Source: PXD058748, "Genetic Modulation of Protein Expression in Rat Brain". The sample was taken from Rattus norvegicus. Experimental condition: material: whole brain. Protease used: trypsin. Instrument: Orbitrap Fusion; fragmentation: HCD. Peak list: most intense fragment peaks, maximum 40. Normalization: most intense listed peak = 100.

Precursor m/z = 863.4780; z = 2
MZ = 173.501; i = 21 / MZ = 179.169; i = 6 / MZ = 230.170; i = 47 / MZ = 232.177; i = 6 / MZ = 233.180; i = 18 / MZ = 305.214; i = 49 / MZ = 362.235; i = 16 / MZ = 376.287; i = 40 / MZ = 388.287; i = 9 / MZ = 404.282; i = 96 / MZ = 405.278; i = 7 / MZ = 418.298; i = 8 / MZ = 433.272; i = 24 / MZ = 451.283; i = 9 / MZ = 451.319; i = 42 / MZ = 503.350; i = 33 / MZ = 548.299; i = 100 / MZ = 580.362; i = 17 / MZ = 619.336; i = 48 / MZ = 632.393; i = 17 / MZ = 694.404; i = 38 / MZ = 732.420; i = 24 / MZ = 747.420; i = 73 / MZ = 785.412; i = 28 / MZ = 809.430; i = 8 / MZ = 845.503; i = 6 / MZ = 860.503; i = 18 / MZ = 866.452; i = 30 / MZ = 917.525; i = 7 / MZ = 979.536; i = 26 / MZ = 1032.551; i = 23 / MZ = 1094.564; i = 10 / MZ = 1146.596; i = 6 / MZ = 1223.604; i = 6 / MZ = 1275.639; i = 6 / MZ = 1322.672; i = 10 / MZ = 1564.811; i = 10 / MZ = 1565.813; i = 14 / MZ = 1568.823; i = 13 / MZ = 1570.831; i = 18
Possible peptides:
1. [TMTpro]-VVEDIGDNEK[TMTpro] [0.99]
PTMs: a TMTpro tag on the N-terminus and a TMTpro tag on K10; Calculated monoisotopic mass: 1724.9442 Da; Matched intensity: 56%; Cleavages seen: 9 of 9; Source protein: Annexin (Anxa11, A0ABK0LL21)
Explained peaks: 404.28 [b1] | 747.42 [b4] | 305.21 [tag ion] | 451.32 [y1] | 376.29 [a1] | 694.40 [y3] | 503.35 [b2] | 866.45 [y5] | 979.54 [y6] | 1032.55 [b7] | 860.50 [b5] | 632.39 [b3] | 580.36 [y2] | 1094.56 [y7] | 1322.67 [y9] | 809.43 [y4] | 917.53 [b6] | 1223.60 [y8] | 1275.64 [b9] | 1146.60 [b8]